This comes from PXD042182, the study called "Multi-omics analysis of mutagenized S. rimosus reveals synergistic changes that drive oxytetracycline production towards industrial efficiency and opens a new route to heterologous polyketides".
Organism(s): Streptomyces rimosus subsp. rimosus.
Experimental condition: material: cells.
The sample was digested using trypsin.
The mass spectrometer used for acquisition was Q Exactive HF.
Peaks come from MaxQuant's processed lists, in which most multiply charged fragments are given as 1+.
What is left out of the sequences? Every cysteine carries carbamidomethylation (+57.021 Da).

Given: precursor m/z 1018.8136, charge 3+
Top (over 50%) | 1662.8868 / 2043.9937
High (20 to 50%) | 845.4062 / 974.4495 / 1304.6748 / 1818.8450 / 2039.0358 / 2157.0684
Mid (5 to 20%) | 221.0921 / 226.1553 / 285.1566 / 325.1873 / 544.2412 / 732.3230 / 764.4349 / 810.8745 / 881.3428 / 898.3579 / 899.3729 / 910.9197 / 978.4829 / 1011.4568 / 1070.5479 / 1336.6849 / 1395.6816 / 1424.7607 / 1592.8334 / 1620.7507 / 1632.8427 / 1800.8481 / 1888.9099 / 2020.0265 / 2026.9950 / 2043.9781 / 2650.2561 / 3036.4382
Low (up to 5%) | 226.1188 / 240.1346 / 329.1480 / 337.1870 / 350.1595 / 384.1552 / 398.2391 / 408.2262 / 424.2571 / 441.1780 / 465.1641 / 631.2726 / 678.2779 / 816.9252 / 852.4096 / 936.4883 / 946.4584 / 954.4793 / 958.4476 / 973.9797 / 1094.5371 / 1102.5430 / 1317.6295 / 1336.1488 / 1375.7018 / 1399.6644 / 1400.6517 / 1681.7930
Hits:
#1 GYYGEDNVIPKPTPEEYKEITSGHGHH: firm
Formula: C136H196N36O45
Precursor error: +1.1 ppm
Matched intensity: 48%
Backbone bonds with an ion: 15 of 26
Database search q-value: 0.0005
Species: Streptomyces rimosus
Neutral mass: 3053.419 Da
Order taken from the database: G1-Y2, E5-V8, P12-T13, P14-Y17, G23-H24, G25-H27
Fragment assignments: 221.0921 b2, 226.1553 int. PK, 329.1480 int. DNV, 350.1595 y3, 384.1552 b3, 424.2571 int. NVIP, 441.1780 b4, 465.1641 int. YGED, 544.2412 y5, 631.2726 y6, 732.3230 y7, 810.8745 y14(2+), 845.4062 y8, 881.3428 b8-NH3, 898.3579 b8, 973.9797 y17(2+), 974.4495 y9, 1011.4568 b9, 1102.5430 y10, 1336.1488 y24(2+), 1620.7507 y14, 1800.8481 y16-H2O, 1818.8450 y16, 2026.9950 y18-NH3, 2043.9937 y18, 2157.0684 y19